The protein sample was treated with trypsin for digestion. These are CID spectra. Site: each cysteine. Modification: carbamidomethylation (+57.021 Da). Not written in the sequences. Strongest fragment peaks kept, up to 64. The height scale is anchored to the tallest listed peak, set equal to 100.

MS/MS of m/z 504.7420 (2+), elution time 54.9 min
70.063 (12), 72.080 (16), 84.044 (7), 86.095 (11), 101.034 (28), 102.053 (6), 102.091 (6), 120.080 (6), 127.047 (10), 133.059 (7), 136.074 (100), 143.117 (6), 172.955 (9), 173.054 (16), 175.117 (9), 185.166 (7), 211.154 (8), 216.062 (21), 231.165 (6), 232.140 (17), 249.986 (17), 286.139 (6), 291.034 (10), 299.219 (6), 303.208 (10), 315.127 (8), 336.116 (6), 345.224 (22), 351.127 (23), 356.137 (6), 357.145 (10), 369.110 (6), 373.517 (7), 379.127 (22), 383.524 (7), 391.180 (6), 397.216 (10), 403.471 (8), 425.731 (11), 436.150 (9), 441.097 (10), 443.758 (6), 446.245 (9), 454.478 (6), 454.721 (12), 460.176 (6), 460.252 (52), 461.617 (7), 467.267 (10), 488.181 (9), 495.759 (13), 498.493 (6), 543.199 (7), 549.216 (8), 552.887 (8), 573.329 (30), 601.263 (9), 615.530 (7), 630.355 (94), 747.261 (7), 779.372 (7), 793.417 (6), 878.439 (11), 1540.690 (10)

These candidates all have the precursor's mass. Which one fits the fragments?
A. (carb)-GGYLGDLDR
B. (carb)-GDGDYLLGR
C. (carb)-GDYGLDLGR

Candidate C, (carb)-GDYGLDLGR.

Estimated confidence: probable, 90%
Peak labels: [(86.10, "imm(L/I)"), (101.03, "b1"), (136.07, "imm(Y)"), (175.12, "y1"), (216.06, "b2"), (232.14, "y2"), (286.14, "internal-GLD"), (336.12, "internal-DYG"), (345.22, "y3"), (351.13, "a3"), (379.13, "b3"), (397.22, "y7^2"), (436.15, "b4"), (454.72, "y8^2"), (460.25, "y4"), (573.33, "y5"), (630.36, "y6"), (793.42, "y7")]